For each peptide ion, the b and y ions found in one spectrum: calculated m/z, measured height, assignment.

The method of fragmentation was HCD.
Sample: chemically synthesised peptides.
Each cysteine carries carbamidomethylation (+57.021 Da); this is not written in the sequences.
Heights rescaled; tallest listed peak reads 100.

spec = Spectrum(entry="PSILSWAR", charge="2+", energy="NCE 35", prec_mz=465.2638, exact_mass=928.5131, ms2=[(175.12,34,"y1"),(185.09,52,"b2"),(298.18,24,"b3"),(432.24,7,"y3"),(519.27,54,"y4"),(632.35,65,"y5"),(745.44,50,"y6"),(832.47,100,"y7")])

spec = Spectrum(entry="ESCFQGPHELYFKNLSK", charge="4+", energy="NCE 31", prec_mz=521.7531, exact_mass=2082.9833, ms2=[(147.11,16,"y1"),(217.08,4,"b2"),(234.14,17,"y2"),(295.19,4,"y5^2+"),(347.23,5,"y3"),(368.72,9,"y6^2+"),(426.90,14,"y10^3+"),(450.25,7,"y7^2+"),(459.25,12,"y11^3+"),(461.27,24,"y4"),(478.26,73,"y12^3+"),(506.79,9,"y8^2+"),(520.94,8,"y13^3+"),(569.97,54,"y14^3+"),(571.32,8,"y9^2+"),(589.37,20,"y5"),(623.31,18,"y15^3+"),(639.85,27,"y10^2+"),(688.37,19,"y11^2+"),(716.88,100,"y12^2+"),(736.44,22,"y6"),(780.91,16,"y13^2+"),(854.45,20,"y14^2+"),(899.50,16,"y7"),(1012.58,10,"y8"),(1141.63,4,"y9")])

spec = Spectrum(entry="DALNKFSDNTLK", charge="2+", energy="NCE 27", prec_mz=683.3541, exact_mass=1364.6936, ms2=[(147.11,27,"y1"),(187.07,27,"b2"),(260.20,17,"y2"),(300.16,29,"b3"),(361.24,7,"y3"),(414.20,15,"b4"),(475.29,39,"y4"),(476.76,8,"y8^2+"),(503.24,2,"b9^2+"),(533.78,39,"y9^2+"),(542.29,6,"b5"),(553.76,9,"b10^2+"),(590.31,49,"y5"),(590.32,49,"y10^2+"),(610.30,1,"b11^2+"),(625.84,45,"y11^2+"),(677.35,48,"y6"),(689.36,16,"b6"),(776.39,5,"b7"),(824.41,100,"y7"),(891.42,24,"b8"),(952.51,37,"y8"),(1005.46,4,"b9"),(1066.55,39,"y9"),(1106.51,11,"b10"),(1179.64,6,"y10"),(1219.60,7,"b11")])

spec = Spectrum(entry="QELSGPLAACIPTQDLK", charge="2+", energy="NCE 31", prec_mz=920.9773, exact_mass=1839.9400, ms2=[(147.11,8,"y1"),(258.11,32,"b2"),(260.20,9,"y2"),(375.22,3,"y3"),(458.22,3,"b4"),(503.28,3,"y4"),(604.33,3,"y5"),(663.86,7,"y12^2+"),(692.37,4,"y13^2+"),(701.38,100,"y6"),(796.42,4,"b8"),(814.47,11,"y7"),(974.50,27,"y8"),(1027.49,14,"b10"),(1045.53,43,"y9"),(1116.57,32,"y10"),(1140.57,7,"b11"),(1326.71,23,"y12"),(1383.73,17,"y13"),(1466.73,7,"b14"),(1470.76,19,"y14"),(1583.85,4,"y15")])

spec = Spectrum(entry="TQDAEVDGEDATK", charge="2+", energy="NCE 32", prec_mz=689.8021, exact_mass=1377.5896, ms2=[(147.11,8,"y1"),(230.11,76,"b2"),(248.16,12,"y2"),(319.20,16,"y3"),(345.14,51,"b3"),(416.18,16,"b4"),(434.22,21,"y4"),(545.22,8,"b5"),(563.27,4,"y5"),(620.29,48,"y6"),(639.28,3,"y12^2+"),(735.32,58,"y7"),(834.38,54,"y8"),(963.43,42,"y9"),(1034.46,39,"y10"),(1149.49,100,"y11")])